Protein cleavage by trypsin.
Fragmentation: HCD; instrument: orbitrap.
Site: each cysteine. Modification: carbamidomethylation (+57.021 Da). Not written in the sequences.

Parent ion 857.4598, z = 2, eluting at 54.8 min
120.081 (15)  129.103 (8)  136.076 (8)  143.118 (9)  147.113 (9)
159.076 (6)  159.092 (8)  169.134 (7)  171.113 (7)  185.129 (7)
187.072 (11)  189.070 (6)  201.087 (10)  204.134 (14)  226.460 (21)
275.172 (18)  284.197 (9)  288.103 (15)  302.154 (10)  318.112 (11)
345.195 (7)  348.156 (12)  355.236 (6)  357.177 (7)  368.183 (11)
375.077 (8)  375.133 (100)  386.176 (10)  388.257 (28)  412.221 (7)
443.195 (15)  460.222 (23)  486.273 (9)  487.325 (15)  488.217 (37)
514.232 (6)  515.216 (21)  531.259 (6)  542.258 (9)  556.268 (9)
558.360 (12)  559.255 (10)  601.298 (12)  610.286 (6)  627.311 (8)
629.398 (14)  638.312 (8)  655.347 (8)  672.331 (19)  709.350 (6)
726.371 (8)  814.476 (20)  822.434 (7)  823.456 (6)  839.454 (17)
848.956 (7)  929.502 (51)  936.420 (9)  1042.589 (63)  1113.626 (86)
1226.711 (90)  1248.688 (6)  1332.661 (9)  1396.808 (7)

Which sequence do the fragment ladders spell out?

The neutral mass is 1712.905 Da for the 2+ precursor at m/z 857.4598.

With water plus a proton (19.018) as the starting point, the y ladder from the C-terminus reads:
y1 147.113: +128.095 = K
y2 204.134: +57.021 = G
y3 275.172: +71.038 = A
y4 388.257: +113.085 = L/I
y5 487.325: +99.068 = V
y6 558.360: +71.035 = A
y7 629.398: +71.038 = A
y9 814.476: +185.078 = a gap that fits A + N, or G + Q (order open)
y10 929.502: +115.026 = D
y11 1042.589: +113.087 = L/I
y12 1113.626: +71.037 = A
y13 1226.711: +113.085 = L/I
y15 1396.808: +170.097 = a gap that fits A + V, or G + L/I (order open)
End of the y ladder to MH+: 317.10 = a gap that fits M + W (order open)

The b series is read from the N-terminus and starts from a proton (1.007):
b(n) 187.072: +186.065 = a gap that fits W, or A + D, or E + G (order open)
b(n) 318.112: +131.040 = M
b(n) 375.133: +57.021 = G
b(n) 488.217: +113.084 = L/I
b(n) 601.298: +113.081 = L/I
b(n) 672.331: +71.033 = A

These singly charged ions give only part of the sequence: <gap 186.065>MGLLALD<gap 185.078>AAVLAGK. Mass does not tell L from I, so L stands for either.

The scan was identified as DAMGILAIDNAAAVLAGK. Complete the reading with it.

DA accounts for the 186.065 gap (calc. 186.064).
NA accounts for the 185.078 gap (calc. 185.080).
The peptide's calculated mass is 1712.913 Da.

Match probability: 0.99
Ion assignments: b4 at 375.133, y13 at 1226.711, y12 at 1113.626, y11 at 1042.589, y10 at 929.502, b5 at 488.217, y4 at 388.257, a5 at 460.222, y9 at 814.476, b7 at 672.331, y3 at 275.172, y5 at 487.325, y7 at 629.398, y2 at 204.134, y6 at 558.360, b6 at 601.298, b2 at 187.072, b3 at 318.112, MGI internal at 302.154, y1 at 147.113, GIL internal at 284.197, GI-CO internal at 143.118, y1-H2O at 129.103, LA internal at 185.129, y15 at 1396.808, parent-NH3++ at 848.956, GI internal at 171.113, MG internal at 189.070, a2 at 159.076, GILA internal at 355.236